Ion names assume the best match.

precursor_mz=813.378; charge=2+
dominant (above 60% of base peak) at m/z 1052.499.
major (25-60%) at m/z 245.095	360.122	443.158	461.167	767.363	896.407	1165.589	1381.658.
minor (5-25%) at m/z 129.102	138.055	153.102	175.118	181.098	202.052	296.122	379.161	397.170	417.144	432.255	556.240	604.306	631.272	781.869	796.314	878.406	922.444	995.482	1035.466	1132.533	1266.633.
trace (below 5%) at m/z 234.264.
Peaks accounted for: 175.118: y1, 181.098: b2-CH4SO, 245.095: b2, 296.122: b3-CH4SO, 360.122: b3, 397.170: b4-CH4SO, 432.255: y3, 443.158: b4-H2O, 461.167: b4, 556.240: b5-H2O, 604.306: y5, 631.272: b6, 767.363: y6, 878.406: y7-H2O, 896.407: y7, 995.482: y8, 1035.466: y9-NH3, 1052.499: y9, 1165.589: y10, 1266.633: y11, 1381.658: y12
Matches:
1) [Delta:H(2)C(2)]-AM[Oxidation]DTLGVEYGDKER | 0.90
Modified residues: an acetaldehyde adduct on the N-terminus and oxidation on M2
Calculated monoisotopic mass: 1624.7403 Da
Intensity explained: 86%
Cleavages seen: 10 of 13
Protein's organism: Mus musculus
Measured neutral mass: 1624.741 Da

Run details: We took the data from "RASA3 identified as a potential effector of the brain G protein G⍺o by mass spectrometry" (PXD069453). Species sampled: Mus musculus. Experimental condition: material: whole brain lysate immunoprecipitate; treatment: anti-Gαo IP, GTPγS; dose: 100 µM nucleotide; extract: gel plug in-gel tryptic digest. Proteins were subjected to digestion with trypsin. The spectra were recorded on Q Exactive Plus.